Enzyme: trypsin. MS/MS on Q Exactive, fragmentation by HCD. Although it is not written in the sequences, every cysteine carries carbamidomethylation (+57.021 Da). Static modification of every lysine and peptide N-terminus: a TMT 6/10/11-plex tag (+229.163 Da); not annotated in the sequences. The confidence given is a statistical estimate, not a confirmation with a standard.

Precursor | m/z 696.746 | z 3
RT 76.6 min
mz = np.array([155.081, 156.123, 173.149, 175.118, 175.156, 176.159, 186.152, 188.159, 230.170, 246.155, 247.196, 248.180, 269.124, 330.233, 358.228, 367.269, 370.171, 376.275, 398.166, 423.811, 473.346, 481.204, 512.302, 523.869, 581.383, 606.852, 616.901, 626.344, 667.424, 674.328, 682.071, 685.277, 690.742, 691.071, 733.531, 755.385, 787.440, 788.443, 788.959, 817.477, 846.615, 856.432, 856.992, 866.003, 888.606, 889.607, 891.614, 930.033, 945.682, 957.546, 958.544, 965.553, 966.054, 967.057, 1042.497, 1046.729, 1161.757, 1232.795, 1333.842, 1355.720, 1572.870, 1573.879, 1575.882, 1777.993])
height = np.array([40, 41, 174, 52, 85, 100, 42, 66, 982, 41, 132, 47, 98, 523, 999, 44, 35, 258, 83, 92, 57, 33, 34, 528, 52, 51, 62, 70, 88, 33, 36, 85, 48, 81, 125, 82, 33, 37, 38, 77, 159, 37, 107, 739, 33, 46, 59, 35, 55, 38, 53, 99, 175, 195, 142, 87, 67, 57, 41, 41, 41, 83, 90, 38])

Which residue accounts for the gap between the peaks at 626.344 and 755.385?
The gap is 129.041, which matches glutamate (E), residue mass 129.043.

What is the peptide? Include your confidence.
QPGNETADTVLKK
Reliability: very high

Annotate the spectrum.
155.081 int. PG
230.170 intact tag
269.124 int. PGN
330.233 a(1)
358.228 b(1)
367.269 y(2)++
376.275 y(1)
398.166 int. PGNE
423.811 y(3)++
473.346 y(4)++
512.302 b(3)
523.869 y(5)++
581.383 y(6)++
616.901 y(7)++
626.344 b(4)
667.424 y(8)++
690.742 p-H2O+++
691.071 p-NH3+++
733.531 y(2)
755.385 b(5)
817.477 y(11)++
846.615 y(3)
856.432 b(6)
866.003 y(12)++
945.682 y(4)
1042.497 b(8)
1046.729 y(5)
1161.757 y(6)
1232.795 y(7)
1333.842 y(8)

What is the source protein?
Prefoldin subunit 3 (Vbp1, P61759), residues 39 to 51.